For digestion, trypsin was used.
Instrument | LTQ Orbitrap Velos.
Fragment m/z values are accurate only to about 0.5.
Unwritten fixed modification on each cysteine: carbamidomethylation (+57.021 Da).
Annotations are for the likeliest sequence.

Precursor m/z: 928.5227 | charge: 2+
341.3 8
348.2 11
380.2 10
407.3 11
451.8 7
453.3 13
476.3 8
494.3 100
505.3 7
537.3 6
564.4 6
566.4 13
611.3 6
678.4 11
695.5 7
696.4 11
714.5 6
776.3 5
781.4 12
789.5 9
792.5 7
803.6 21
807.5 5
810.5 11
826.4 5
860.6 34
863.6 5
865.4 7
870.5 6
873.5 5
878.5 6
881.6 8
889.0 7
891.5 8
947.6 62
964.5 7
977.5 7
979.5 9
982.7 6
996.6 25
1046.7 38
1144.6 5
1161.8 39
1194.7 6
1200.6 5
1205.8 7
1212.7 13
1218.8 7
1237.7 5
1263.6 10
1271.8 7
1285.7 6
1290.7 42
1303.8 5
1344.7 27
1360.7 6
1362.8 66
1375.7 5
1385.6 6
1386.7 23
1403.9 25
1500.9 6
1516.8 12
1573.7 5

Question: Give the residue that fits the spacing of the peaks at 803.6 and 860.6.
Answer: Gap 57.0: glycine (G), residue mass 57.0.

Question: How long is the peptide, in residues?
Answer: 18 residues long.

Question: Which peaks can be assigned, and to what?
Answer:
494.3  y4
803.6  y7 +PLV
860.6  y8 +G
947.6  y9 +S
1046.7  y10 +V
1161.8  y11 +D
1290.7  y12 +E
1403.9  y13 +L
1516.8  y14 +L
453.3  b5
566.4  b6 +L
695.5  b7 +E
810.5  b8 +D
996.6  b10 +VS
1263.6  b13 +GPL
1362.8  b14 +V
380.2  y3-NH3
476.3  y4-H2O
678.4  b7-NH3
792.5  b8-H2O
891.5  b9-H2O
979.5  b10-NH3
1344.7  b14-H2O
881.6  a9

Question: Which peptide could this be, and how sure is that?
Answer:
* GGPQLLEDVSGPLVPLHK (confidence 0.99)